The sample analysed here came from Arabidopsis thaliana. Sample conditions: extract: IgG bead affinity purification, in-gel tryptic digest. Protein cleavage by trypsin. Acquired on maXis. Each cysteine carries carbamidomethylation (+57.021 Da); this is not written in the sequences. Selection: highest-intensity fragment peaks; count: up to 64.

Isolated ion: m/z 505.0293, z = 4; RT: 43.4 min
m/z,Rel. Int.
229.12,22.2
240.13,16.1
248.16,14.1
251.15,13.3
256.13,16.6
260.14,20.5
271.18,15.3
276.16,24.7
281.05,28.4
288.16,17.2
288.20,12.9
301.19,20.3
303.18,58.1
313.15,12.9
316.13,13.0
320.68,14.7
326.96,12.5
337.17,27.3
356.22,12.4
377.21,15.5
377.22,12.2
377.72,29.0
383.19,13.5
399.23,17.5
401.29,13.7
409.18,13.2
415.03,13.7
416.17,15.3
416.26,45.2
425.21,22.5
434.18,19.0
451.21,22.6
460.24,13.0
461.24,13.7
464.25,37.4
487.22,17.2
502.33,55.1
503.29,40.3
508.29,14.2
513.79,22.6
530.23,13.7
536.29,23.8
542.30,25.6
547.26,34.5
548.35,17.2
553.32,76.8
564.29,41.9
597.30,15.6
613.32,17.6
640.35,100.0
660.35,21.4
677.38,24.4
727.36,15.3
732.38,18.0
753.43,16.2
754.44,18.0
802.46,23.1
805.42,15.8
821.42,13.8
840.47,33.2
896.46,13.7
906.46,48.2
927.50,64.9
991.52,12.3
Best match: NAQHLLSGLGVSSLSHIAGR [0.99]
Modified residues: none
Molecular formula: C86H145N29O27
Calculated monoisotopic mass: 2016.0865 Da
Precursor error: +0.8 ppm
Order not shown by the fragments: N1-H4, S7-G8, A18-R20
Fragment annotation:
251.15	int HL
288.16	int SSL
303.18	y3
320.68	y6²⁺
377.22	y7²⁺
399.23	y4-NH3
416.26	y4
425.21	int SLSH
434.18	b4-NH3
451.21	b4
464.25	y9²⁺
513.79	y10²⁺
536.29	y5-NH3
542.30	y11²⁺
547.26	b5-NH3
553.32	y5
564.29	b5
640.35	y6
660.35	b6-NH3
677.38	b6
753.43	y7
821.42	b8
840.47	y8
927.50	y9
991.52	b10